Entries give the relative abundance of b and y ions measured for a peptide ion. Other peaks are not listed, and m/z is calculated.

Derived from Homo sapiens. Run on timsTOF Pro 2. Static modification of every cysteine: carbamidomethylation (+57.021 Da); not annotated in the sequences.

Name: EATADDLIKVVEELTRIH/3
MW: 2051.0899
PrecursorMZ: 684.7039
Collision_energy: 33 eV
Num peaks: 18
373.172 13 b4
449.243 99 y7++
498.777 45 y8++
526.310 59 y4
603.226 37 b6
612.359 81 y10++
639.394 35 y5
668.901 33 y11++
768.436 85 y6
782.956 62 y13++
829.394 14 b8
840.470 71 y14++
875.989 31 y15++
897.479 64 y7
926.512 100 y16++
996.547 33 y8
1095.616 35 y9
1223.711 51 y10

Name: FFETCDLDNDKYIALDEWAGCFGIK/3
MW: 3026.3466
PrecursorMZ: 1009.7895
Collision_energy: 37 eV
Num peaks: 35
295.144 84 b2
317.218 38 y3
424.187 27 b3
464.287 62 y4
525.234 29 b4
534.253 71 y9++
624.317 81 y5
648.308 54 y11++
681.339 35 y6
685.265 51 b5
752.376 49 y7
774.819 26 b12++
831.361 73 b13++
866.880 29 b14++
913.376 44 b7
923.422 81 b15++
938.455 15 y8
980.935 29 b16++
1045.457 69 b17++
1067.498 56 y9
1138.496 43 b18++
1172.052 100 y20++
1174.015 12 b19++
1182.525 40 y10
1202.526 34 b20++
1252.067 49 y21++
1295.609 14 y11
1302.591 70 y22++
1356.075 14 b22++
1366.646 77 y12
1367.112 14 y23++
1385.568 15 b11
1441.128 39 b24++
1548.631 58 b12
1661.715 14 b13

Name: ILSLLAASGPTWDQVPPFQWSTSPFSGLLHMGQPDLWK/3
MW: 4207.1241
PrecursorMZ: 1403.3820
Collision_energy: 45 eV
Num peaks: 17
427.292 75 b4
540.376 71 b5
611.413 65 b6
682.450 35 b7
697.866 19 y12++
769.482 76 b8
826.503 16 b9
843.436 32 y7
923.556 38 b10
1094.038 31 y19++
1111.535 44 y9
1158.068 15 y20++
1328.655 100 y23++
1378.189 43 y24++
1499.731 71 y26++
1552.837 34 b15
1649.890 18 b16

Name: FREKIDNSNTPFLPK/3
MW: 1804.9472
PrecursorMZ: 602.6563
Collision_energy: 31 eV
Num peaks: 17
244.166 32 y2
304.177 45 b2
357.250 70 y3
395.216 59 b6++
433.219 27 b3
495.754 100 b8++
552.775 70 b9++
561.314 49 b4
601.371 65 y5
603.299 56 b10++
651.826 54 b11++
674.398 24 b5
702.419 24 y6
725.360 59 b12++
789.425 76 b6
903.493 63 y8
1104.543 55 b9

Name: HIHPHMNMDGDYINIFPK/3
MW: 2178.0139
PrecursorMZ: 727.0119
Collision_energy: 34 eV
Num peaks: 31
244.166 100 y2
251.150 35 b2
311.664 11 b5++
377.184 45 b6++
388.209 28 b3
391.234 39 y3
434.206 78 b7++
499.726 62 b8++
504.318 29 y4
557.240 89 b9++
618.361 48 y5
622.321 71 b5
643.264 83 b11++
656.816 39 y11++
724.795 25 b12++
731.445 27 y6
753.361 30 b6
779.357 13 y13++
781.337 30 b13++
838.359 42 b14++
894.508 25 y7
894.901 42 b15++
896.413 12 y15++
964.943 43 y16++
1016.961 69 b17++
1021.485 52 y17++
1066.557 30 y9
1181.584 12 y10
1285.520 12 b11
1426.667 42 y12
1557.708 12 y13